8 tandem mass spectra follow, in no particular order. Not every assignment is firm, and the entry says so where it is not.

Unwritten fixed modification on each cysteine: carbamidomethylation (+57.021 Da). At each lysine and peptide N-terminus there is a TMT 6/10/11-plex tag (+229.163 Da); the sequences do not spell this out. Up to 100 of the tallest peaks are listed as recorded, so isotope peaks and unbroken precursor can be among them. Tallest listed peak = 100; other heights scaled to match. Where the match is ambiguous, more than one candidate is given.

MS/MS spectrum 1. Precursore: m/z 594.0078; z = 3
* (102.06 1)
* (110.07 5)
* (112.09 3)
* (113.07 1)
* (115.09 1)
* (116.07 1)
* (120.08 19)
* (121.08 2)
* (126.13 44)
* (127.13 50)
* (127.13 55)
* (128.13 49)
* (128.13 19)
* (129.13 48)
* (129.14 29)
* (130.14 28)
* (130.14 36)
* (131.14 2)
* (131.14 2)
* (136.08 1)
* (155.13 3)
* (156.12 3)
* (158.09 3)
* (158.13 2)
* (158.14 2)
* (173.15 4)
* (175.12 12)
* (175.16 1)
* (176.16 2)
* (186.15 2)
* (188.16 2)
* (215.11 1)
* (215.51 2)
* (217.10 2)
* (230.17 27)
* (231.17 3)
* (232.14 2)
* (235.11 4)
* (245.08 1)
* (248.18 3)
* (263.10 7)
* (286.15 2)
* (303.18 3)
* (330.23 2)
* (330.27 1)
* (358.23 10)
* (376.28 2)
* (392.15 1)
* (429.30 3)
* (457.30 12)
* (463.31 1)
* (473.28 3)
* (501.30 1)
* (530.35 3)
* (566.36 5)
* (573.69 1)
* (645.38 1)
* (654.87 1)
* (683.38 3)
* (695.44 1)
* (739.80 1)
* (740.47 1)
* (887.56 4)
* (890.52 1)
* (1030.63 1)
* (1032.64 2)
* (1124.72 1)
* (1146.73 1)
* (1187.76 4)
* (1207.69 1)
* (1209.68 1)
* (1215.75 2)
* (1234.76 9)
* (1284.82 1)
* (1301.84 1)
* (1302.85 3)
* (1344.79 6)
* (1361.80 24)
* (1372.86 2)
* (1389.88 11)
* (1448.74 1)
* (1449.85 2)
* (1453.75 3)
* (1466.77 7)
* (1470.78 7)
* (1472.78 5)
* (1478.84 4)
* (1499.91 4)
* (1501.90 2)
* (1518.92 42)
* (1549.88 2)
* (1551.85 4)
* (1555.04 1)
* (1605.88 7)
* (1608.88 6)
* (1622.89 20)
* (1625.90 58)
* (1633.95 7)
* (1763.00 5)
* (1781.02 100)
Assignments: none
Peptide candidates: no confident match

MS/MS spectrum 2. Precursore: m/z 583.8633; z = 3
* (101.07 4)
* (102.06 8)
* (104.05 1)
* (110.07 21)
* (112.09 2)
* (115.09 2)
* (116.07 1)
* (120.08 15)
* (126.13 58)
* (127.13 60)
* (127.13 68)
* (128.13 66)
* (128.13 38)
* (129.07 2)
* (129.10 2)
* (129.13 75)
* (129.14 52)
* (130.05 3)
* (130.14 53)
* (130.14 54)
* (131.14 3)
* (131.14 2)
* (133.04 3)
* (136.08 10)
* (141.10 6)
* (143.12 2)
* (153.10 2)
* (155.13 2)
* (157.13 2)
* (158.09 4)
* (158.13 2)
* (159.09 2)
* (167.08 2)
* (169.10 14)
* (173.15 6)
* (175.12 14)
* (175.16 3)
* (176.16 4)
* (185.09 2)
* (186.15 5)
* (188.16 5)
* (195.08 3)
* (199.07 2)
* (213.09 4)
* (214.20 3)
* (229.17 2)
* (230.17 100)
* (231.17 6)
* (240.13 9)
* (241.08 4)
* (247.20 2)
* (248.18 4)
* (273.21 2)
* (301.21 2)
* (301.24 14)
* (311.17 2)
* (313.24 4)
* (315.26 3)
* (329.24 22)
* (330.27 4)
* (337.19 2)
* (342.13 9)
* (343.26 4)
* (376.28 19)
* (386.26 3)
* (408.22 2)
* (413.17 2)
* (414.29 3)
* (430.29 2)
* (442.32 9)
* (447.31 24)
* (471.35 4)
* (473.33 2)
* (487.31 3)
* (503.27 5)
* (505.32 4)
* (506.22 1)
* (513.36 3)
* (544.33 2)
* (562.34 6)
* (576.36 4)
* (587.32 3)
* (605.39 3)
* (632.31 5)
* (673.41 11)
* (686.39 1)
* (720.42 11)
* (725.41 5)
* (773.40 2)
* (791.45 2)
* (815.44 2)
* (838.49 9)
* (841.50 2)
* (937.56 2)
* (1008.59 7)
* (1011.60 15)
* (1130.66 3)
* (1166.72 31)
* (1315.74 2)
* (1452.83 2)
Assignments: none
Peptide candidates: unassigned

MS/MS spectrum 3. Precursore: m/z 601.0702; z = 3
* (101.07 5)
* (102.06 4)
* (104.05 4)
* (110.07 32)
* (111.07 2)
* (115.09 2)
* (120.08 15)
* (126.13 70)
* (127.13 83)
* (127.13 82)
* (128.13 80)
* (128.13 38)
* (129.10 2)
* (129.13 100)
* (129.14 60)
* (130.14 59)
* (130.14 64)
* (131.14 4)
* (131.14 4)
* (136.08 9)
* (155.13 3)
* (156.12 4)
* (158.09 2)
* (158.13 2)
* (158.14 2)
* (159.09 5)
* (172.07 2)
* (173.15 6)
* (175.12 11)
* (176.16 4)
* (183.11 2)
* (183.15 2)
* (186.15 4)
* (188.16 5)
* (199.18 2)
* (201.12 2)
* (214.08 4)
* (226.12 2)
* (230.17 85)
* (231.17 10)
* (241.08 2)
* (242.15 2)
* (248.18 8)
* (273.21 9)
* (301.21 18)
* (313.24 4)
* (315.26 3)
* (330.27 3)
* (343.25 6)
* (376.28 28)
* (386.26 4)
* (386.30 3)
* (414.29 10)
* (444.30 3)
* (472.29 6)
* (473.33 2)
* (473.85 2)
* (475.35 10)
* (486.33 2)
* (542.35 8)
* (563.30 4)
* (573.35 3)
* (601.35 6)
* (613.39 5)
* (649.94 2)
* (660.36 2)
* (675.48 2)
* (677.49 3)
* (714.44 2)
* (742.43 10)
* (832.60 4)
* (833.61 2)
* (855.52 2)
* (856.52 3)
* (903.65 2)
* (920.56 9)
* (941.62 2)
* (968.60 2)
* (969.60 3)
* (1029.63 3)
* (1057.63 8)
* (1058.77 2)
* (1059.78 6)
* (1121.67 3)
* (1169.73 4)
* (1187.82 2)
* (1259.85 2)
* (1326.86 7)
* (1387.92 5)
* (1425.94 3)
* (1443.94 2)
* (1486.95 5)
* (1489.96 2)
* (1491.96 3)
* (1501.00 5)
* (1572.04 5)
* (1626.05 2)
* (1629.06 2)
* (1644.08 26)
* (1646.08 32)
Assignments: none
Peptide candidates: none found

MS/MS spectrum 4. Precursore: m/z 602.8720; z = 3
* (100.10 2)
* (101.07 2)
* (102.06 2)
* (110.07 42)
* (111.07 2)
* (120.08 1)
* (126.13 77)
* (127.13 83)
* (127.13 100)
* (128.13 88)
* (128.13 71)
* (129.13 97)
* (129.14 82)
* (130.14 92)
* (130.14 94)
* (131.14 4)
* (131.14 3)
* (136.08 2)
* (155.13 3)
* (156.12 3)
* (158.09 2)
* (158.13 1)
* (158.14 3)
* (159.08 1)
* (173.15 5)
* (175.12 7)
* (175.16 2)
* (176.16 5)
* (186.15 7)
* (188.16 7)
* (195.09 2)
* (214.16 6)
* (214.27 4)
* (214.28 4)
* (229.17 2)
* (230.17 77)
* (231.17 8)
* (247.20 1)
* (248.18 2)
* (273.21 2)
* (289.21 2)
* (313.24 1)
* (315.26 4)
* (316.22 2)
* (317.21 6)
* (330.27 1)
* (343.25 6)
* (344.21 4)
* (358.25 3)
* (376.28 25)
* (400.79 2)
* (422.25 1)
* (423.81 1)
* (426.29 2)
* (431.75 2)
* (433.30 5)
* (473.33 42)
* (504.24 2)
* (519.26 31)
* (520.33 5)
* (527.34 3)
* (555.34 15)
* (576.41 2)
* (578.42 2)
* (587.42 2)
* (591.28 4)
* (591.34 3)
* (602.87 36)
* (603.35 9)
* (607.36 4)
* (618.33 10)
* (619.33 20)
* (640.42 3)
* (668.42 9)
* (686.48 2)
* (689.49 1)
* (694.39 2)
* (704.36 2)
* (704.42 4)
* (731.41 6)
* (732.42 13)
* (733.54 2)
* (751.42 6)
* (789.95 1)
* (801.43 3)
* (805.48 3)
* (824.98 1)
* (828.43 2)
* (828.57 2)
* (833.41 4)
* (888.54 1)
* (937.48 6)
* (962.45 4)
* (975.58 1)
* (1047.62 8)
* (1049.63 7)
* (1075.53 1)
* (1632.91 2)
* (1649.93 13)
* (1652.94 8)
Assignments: none
Peptide candidates: no peptide assigned

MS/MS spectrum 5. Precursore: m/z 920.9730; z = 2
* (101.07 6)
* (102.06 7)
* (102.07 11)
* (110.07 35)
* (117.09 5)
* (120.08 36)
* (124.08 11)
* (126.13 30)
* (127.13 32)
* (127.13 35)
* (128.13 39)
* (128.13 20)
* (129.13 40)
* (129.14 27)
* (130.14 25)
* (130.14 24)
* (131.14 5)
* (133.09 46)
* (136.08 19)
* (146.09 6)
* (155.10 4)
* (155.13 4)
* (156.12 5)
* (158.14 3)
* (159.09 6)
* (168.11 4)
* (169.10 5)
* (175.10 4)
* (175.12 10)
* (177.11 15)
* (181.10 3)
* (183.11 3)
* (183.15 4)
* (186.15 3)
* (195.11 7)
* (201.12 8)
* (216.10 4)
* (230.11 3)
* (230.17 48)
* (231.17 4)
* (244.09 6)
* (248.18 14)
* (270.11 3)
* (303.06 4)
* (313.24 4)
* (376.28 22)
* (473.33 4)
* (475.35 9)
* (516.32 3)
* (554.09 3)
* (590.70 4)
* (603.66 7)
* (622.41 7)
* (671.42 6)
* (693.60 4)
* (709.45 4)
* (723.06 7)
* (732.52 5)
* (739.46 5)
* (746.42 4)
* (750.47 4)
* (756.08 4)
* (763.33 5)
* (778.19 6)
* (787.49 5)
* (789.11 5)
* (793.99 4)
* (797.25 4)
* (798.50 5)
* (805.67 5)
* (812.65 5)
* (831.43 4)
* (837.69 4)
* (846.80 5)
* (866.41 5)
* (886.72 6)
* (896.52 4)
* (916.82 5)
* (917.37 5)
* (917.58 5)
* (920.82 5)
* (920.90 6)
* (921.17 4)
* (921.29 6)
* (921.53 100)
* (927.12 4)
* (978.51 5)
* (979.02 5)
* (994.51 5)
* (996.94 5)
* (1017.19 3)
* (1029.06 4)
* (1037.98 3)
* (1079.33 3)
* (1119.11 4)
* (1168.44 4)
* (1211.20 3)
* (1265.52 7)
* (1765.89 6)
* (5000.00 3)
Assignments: none
Peptide candidates: unknown

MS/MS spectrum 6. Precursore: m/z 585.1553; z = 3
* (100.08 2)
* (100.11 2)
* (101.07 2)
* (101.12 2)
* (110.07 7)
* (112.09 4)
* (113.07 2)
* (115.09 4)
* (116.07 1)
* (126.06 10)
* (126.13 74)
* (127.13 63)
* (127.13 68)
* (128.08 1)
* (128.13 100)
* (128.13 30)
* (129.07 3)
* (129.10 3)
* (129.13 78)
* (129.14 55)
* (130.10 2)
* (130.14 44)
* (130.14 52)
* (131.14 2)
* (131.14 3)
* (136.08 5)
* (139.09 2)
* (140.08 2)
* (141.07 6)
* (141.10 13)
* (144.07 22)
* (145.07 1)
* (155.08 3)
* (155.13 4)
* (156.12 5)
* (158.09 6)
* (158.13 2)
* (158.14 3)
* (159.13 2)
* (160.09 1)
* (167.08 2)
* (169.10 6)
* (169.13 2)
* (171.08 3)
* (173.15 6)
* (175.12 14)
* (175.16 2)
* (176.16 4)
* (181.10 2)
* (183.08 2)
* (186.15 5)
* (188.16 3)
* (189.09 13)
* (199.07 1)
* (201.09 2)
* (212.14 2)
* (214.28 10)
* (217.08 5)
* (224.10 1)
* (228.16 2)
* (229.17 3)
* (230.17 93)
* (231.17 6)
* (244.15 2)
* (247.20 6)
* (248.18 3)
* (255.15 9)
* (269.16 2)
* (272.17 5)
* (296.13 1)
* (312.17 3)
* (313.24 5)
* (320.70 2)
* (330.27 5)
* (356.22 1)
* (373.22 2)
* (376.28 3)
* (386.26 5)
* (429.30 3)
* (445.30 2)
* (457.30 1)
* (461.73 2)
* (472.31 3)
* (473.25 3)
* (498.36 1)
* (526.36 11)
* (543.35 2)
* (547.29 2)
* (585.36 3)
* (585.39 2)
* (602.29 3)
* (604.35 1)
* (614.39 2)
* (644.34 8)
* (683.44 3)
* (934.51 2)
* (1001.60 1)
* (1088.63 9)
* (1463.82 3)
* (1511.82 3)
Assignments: none
Peptide candidates: unknown

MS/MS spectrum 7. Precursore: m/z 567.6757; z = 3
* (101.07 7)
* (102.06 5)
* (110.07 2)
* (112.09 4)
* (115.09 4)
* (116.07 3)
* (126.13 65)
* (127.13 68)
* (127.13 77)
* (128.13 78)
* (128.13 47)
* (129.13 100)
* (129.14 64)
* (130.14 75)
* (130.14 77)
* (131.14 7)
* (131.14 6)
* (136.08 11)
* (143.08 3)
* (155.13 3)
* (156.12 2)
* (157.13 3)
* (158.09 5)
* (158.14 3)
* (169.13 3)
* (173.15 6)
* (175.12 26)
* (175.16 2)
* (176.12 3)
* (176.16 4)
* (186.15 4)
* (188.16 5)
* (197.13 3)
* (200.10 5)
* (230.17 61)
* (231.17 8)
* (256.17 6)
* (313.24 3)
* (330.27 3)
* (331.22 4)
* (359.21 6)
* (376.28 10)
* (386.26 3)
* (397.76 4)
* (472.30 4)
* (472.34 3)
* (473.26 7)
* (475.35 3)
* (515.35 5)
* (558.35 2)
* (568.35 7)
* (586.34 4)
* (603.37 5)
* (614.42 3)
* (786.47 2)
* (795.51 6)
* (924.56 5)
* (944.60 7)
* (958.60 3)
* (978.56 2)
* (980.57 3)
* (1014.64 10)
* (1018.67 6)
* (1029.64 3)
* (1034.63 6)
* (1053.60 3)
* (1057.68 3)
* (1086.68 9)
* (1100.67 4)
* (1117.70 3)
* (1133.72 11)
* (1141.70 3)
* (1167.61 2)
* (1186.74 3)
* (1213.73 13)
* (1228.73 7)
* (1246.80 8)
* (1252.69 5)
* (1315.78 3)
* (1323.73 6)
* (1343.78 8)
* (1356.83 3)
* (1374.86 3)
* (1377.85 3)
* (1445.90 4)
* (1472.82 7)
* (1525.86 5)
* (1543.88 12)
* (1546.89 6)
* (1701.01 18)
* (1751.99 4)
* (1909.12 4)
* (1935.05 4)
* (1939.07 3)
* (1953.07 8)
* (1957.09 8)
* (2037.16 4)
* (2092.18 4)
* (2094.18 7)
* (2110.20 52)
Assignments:
175.12 y(1) +R
472.30 b(2) +IE
958.60 b(4) +KE
1029.64 b(5) +A
1100.67 b(6) +A
1228.73 b(7) +Q
158.09 y(1)-NH3
1701.01 p
101.07 imm Q
102.06 imm E
112.09 imm R-NH3
230.17 cleaved tag
126.13 tag reporter
127.13 tag reporter
127.13 tag reporter
128.13 tag reporter
128.13 tag reporter
129.13 tag reporter
129.14 tag reporter
130.14 tag reporter
130.14 tag reporter
131.14 tag reporter
131.14 tag reporter
176.12 y(1) iso1
231.17 cleaved tag iso1
Peptide candidates:
- IEKEAAQLQGR (doubtful)

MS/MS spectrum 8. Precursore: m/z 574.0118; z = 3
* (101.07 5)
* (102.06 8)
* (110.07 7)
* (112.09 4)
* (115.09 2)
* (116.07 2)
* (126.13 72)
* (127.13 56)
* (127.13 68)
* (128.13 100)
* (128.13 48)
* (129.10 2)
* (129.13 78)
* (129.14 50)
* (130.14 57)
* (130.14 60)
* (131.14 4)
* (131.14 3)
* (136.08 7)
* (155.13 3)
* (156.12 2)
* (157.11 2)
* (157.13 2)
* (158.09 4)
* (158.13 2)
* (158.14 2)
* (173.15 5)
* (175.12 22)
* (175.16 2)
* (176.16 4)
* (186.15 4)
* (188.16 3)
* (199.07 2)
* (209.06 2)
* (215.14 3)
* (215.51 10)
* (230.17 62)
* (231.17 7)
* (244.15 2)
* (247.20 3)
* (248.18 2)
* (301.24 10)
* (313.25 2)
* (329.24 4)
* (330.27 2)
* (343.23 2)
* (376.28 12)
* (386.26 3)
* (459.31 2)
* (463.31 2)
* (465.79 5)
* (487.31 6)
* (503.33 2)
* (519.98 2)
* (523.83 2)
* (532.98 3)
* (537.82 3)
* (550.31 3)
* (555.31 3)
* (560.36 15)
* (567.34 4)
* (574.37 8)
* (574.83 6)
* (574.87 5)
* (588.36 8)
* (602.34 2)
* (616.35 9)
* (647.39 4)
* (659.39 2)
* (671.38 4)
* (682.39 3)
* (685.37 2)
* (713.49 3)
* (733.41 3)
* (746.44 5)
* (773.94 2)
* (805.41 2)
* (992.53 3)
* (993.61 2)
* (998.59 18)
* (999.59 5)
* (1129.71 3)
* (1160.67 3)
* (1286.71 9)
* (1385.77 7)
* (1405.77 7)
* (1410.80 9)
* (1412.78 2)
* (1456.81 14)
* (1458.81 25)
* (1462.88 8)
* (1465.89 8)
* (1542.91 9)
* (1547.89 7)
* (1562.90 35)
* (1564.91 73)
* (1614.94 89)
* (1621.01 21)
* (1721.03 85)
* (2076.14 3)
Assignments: none
Peptide candidates: unidentified

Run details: The sample analysed here came from Homo sapiens. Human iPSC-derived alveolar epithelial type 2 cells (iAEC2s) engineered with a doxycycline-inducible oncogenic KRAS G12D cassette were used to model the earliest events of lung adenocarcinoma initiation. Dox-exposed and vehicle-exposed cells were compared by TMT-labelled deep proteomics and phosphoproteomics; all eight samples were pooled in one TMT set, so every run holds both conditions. Enzymatic digestion was performed using trypsin. The measurements were made on Q Exactive HF-X. Fragment m/z values are singly charged equivalents where a charge could be assigned, and as recorded otherwise.